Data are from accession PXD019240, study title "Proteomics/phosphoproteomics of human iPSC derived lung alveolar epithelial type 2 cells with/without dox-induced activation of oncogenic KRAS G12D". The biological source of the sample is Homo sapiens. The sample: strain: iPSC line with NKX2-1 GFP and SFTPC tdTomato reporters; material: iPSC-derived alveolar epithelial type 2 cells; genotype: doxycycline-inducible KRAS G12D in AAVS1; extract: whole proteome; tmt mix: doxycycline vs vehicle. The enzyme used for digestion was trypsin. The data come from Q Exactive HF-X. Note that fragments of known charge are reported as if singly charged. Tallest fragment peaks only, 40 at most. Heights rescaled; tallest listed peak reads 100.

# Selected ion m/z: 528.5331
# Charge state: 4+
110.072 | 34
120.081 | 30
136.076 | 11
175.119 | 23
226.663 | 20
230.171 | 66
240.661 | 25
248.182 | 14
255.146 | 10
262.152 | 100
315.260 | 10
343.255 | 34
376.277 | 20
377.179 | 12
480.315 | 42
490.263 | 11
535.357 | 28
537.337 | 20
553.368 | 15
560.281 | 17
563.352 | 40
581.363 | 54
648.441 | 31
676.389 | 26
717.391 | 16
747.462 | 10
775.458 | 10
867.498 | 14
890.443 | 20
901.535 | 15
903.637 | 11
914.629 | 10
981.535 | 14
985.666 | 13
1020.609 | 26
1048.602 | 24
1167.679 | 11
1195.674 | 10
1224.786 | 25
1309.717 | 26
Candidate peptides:
1) (tmt)-C(cam)K(tmt)PGFFNLESSNPR | 99%
Modified residues: a TMT 6/10/11-plex tag on the N-terminus, carbamidomethylation on C1 and a TMT 6/10/11-plex tag on K2 | Elemental formula: C88[13C]8H149N23[15N]2O26S | Explained intensity: 28% | Bond coverage: 7 of 13 | Source protein: Laminin subunit gamma-1 (LAMC1, P11047) | Residues: 477-490 | Protein's organism: Homo sapiens
Marked peaks: 175.119 [y1] | 560.281 [y5] | 747.462 [b2] | 901.535 [b4] | 1048.602 [b5] | 1195.674 [b6] | 1309.717 [b7] | 255.146 [y2-NH3] | 1020.609 [a5] | 1167.679 [a6] | 120.081 [immonium F] | 230.171 [intact tag]